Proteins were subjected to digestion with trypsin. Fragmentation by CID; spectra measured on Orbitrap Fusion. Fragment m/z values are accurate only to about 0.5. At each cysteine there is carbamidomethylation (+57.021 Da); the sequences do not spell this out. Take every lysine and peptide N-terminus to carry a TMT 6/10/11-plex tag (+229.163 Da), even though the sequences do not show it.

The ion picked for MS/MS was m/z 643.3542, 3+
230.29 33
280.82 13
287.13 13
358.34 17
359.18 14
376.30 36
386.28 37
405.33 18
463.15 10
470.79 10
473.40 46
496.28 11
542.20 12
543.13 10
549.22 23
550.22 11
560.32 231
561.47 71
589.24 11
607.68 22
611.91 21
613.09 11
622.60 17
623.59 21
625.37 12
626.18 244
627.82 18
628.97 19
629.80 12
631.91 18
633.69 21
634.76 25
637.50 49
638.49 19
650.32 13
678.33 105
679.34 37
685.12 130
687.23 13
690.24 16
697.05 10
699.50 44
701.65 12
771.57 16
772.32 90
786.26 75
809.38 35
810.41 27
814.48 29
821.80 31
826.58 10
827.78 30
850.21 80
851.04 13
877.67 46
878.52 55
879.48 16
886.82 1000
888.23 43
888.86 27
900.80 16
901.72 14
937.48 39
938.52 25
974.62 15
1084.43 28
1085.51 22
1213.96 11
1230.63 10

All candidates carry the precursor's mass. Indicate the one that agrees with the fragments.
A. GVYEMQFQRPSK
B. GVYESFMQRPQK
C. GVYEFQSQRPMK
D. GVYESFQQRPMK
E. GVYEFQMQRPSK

A
Matched fragment ions of the b and y series: 18 for A, 9 for B, 10 for C, 10 for D and 15 for E.

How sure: confident
Fragment assignments:
376.30	y1+
560.32	y3+
626.18	y8++
772.32	y10++
386.28	b2+
549.22	b3+
678.33	b4+
809.38	b5+
937.48	b6+
1084.43	b7+
685.12	b9++
699.50	y4-NH3+
561.47	y3+ 13C
679.34	b4+ 13C
938.52	b6+ 13C
1085.51	b7+ 13C